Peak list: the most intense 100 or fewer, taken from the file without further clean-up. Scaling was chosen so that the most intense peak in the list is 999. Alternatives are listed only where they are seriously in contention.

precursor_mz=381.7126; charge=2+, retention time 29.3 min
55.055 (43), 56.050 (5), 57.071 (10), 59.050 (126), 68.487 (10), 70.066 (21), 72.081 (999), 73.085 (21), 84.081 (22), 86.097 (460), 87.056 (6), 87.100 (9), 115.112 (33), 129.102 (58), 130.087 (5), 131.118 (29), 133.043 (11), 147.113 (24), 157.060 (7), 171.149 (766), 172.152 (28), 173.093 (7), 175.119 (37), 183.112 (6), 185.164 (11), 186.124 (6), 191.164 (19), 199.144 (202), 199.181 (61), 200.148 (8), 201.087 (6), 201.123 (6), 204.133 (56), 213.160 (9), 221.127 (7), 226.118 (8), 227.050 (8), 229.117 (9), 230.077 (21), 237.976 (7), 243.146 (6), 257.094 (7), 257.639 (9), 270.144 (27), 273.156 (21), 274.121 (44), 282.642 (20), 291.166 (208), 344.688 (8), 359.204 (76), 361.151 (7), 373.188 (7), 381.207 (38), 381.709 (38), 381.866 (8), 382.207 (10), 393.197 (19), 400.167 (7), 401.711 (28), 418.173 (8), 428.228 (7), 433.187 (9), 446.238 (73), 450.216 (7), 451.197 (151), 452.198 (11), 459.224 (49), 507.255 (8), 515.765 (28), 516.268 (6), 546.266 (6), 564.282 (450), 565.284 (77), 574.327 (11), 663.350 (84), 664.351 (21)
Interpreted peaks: 147.113 is y_1, 204.133 is y_2, 291.166 is y_3, 451.197 is y_4, 564.282 is y_5, 282.642 is y_5++, 663.350 is y_6, 199.144 is b_2, 129.102 is y_1-H2O, 130.087 is y_1-NH3, 186.124 is y_2-H2O, 273.156 is y_3-H2O, 433.187 is y_4-H2O, 546.266 is y_5-H2O, 171.149 is a_2, 185.164 is internal VL-CO, 213.160 is internal VL, 274.121 is internal LC(cam), 361.151 is internal LC(cam)S, 373.188 is internal VLC(cam), 418.173 is internal LC(cam)SG, 72.081 is V immonium, 84.081 is K-NH3 immonium, 86.097 is L/I immonium, 133.043 is C(cam) immonium, 73.085 is V immonium 13C, 87.100 is L/I immonium 13C, 172.152 is a_2 13C, 200.148 is b_2 13C, 452.198 is y_4 13C, 565.284 is y_5 13C, 664.351 is y_6 13C
Shortlist:
1) VVLC(cam)SGK - 0.99
Mods: carbamidomethylation on C4
Chemical formula: C32H59N9O10S
Bonds covered: 6 of 6
Organism: Pseudomonas aeruginosa

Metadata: The sample was sourced from Pseudomonas aeruginosa PAO1. The sample: strain: PAO1; material: cell lysate; medium: iron-starvation medium. Digestion: trypsin. Acquisition instrument: Q Exactive.